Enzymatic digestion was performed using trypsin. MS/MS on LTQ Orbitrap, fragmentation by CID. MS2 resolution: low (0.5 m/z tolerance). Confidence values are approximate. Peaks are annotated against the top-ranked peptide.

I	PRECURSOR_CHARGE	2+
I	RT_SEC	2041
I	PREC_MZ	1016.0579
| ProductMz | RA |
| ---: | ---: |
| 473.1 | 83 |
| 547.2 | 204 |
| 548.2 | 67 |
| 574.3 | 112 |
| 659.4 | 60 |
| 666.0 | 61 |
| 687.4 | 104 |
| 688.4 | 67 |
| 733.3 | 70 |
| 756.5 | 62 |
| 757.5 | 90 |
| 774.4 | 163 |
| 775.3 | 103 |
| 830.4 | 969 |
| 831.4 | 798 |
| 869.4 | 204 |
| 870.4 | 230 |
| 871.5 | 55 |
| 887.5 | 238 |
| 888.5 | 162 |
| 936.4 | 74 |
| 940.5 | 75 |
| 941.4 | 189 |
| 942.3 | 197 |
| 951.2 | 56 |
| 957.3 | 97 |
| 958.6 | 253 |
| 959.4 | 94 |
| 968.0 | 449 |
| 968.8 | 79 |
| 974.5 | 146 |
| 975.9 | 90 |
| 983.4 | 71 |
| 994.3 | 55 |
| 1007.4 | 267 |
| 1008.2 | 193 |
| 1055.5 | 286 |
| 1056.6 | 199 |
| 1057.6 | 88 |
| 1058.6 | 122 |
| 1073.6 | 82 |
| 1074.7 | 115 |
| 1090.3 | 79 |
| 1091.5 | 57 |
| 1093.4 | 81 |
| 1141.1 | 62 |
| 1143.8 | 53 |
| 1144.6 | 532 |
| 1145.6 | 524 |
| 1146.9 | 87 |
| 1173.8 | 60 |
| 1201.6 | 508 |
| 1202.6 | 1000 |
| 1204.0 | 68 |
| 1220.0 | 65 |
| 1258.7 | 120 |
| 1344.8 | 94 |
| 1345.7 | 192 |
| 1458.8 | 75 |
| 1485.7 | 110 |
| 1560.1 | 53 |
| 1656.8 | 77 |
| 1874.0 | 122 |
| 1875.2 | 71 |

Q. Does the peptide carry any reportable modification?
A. Yes. Modification list: a TMT 6/10/11-plex tag on the N-terminus and a TMT 6/10/11-plex tag on K15.

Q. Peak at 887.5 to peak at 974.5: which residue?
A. The separation is 87.0, consistent with serine (S) at residue mass 87.0.

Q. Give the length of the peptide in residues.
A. It contains 15 residues.

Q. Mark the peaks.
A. 547.2 is y3, 733.3 is y5, 830.4 is y6, 958.6 is y7, 1144.6 is y9, 1344.8 is y11, 473.1 is b2, 574.3 is b3, 687.4 is b4, 774.4 is b5, 887.5 is b6, 974.5 is b7, 1073.6 is b8, 1201.6 is b9, 940.5 is y7-H2O, 941.4 is y7-NH3, 756.5 is b5-H2O, 869.4 is b6-H2O, 870.4 is b6-NH3, 1055.5 is b8-H2O, 548.2 is y3 13C, 775.3 is b5 13C, 871.5 is b6-NH3 13C, 888.5 is b6 13C, 959.4 is y7 13C

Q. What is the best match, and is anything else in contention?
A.
1) (+229.16)-NETLSISVQPGEGNK(+229.16), very strong

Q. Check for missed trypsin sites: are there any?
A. None.